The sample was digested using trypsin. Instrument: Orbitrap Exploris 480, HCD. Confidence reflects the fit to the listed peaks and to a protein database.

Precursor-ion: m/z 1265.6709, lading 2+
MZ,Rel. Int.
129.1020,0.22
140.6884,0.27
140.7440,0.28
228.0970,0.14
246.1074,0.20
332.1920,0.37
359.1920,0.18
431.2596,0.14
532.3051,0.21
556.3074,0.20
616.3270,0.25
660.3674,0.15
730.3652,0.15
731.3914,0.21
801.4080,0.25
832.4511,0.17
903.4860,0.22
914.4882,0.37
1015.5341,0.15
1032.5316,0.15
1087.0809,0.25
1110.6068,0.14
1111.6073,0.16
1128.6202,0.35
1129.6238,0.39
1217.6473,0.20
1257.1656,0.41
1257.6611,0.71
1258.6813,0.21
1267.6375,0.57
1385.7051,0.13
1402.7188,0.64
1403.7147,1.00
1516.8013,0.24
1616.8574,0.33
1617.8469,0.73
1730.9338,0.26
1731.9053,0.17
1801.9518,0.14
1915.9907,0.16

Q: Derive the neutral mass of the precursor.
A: Neutral mass = 2 × (m/z − 1.00728) = 2529.327 Da.

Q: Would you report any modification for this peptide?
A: The answer is no.

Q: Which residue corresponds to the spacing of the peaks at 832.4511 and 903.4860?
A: Subtraction gives 71.0349, which matches the residue mass of alanine (A) (71.0371).

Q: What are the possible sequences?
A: SSAIKENAITIGEALEATAQTVGQK
Reliability: firm, 99%

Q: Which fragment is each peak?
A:
1403.71,y14 M+1
1257.66,precursor-17^2 M+1
1402.72,y14
1257.17,precursor-17^2
1129.62,b11 M+1
914.49,b9
332.19,y3
1128.62,b11
1616.86,y16
616.33,b6
801.41,b8
129.10,y1-18
903.49,y9
731.39,y7
532.31,y5
246.11,b3
359.19,b4
832.45,y8
1111.61,b11-17
730.37,b7
1032.53,y10
660.37,y6
1015.53,b10
1110.61,b11-18
431.26,y4
228.10,b3-18
1385.71,b14

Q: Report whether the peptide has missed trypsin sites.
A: Yes, 1; the enzyme did not cut after K5.

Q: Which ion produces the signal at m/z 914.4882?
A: m/z 914.4882 is due to b9, that is, the first 9 residues (SSAIKENAI), charge 1+.

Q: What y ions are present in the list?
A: y3, y4, y5, y6, y7, y8, y9, y10, y14 and y16.

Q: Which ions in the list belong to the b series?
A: b3, b4, b6, b7, b8, b9, b10, b11 and b14.